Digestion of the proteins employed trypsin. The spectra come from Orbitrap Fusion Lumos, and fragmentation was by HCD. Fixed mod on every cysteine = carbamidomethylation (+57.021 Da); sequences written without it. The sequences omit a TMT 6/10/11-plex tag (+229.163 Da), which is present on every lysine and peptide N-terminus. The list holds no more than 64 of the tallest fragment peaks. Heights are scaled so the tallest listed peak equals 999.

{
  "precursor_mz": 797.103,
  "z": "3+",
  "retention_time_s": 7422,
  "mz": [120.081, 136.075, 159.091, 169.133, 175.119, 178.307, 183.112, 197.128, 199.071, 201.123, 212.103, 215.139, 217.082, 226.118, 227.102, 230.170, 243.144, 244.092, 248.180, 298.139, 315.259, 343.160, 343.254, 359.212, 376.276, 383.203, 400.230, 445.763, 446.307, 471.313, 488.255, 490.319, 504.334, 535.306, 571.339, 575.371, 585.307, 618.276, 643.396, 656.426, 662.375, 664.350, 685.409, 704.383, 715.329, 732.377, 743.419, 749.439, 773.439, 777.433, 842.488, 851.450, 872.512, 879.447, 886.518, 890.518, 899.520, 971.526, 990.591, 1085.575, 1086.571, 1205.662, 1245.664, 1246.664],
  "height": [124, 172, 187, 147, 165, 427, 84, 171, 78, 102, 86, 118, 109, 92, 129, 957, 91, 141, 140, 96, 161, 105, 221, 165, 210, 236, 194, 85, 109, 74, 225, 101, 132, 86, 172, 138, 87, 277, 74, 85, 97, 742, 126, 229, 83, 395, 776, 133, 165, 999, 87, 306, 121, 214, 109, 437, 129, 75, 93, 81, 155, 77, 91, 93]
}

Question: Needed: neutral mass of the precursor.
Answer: Neutral mass = 3 × (m/z − 1.00728) = 2388.287 Da.

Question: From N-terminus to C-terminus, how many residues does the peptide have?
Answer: 19 residues in total.

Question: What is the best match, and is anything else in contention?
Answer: ASFELIVTDVNEVPVFPQR [firm]

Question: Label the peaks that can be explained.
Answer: 120.081 (immonium F) | 175.119 (y(1)) | 230.170 (intact tag) | 343.160 (int VNE) | 383.203 (y(3)-NH3) | 400.230 (y(3)) | 535.306 (b(3)) | 664.350 (b(4)) | 743.419 (y(6)) | 749.439 (a(5)) | 777.433 (b(5)) | 842.488 (y(7)) | 872.512 (b(6)-H2O) | 890.518 (b(6)) | 971.526 (y(8)) | 1085.575 (y(9)) | 1205.662 (b(9))